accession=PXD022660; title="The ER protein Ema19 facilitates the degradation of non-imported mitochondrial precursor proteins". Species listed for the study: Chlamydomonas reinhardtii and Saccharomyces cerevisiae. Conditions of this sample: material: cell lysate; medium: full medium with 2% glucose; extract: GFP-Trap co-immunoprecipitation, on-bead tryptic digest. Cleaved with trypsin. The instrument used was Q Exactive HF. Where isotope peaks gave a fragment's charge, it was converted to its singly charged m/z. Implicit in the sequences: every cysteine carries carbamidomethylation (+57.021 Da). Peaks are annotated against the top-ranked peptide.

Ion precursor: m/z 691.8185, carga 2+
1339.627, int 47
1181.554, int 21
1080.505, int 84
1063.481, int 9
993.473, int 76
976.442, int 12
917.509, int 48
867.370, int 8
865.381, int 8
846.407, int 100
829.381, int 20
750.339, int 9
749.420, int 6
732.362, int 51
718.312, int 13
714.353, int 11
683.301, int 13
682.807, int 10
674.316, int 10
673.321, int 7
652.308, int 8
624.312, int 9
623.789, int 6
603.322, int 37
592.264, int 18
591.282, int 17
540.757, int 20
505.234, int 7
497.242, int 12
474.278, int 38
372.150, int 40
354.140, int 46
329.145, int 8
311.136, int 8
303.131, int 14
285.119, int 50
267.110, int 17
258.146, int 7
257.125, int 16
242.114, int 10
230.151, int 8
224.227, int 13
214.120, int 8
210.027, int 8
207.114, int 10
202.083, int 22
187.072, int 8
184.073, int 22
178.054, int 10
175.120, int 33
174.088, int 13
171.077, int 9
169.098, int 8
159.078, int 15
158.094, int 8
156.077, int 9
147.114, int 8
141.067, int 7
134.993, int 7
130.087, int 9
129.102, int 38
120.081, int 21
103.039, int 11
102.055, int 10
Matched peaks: {"102.06": "E immonium", "120.08": "F immonium", "129.10": "y(1)-H2O+", "130.09": "y(1)-NH3+", "147.11": "y(1)+", "159.08": "int(EG-CO)", "174.09": "a(2)+", "184.07": "b(2)-H2O+", "187.07": "int(EG)", "202.08": "b(2)+", "285.12": "b(3)-H2O+", "303.13": "b(3)+", "372.15": "b(4)-H2O+", "474.28": "y(4)+", "497.24": "y(8)++", "540.76": "y(9)++", "591.28": "y(10)++", "603.32": "y(5)+", "682.81": "parent-H2O++", "683.30": "parent-NH3++", "714.35": "y(6)-H2O+", "732.36": "y(6)+", "829.38": "y(7)-NH3+", "846.41": "y(7)+", "976.44": "y(8)-NH3+", "993.47": "y(8)+", "1063.48": "y(9)-NH3+", "1080.51": "y(9)+", "1181.55": "y(10)+"}
Candidates: {"[Carbamyl]-GTTSFNEEGNRK": 0.90}
Modifications: carbamylation on the N-terminus | Calculated monoisotopic mass: 1381.6222 Da | Bond coverage: 8 of 11 | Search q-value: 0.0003 | Source protein: Nucleolar protein NET1 (NET1, P47035) | Residues: 837-848 | Taxon: Saccharomyces cerevisiae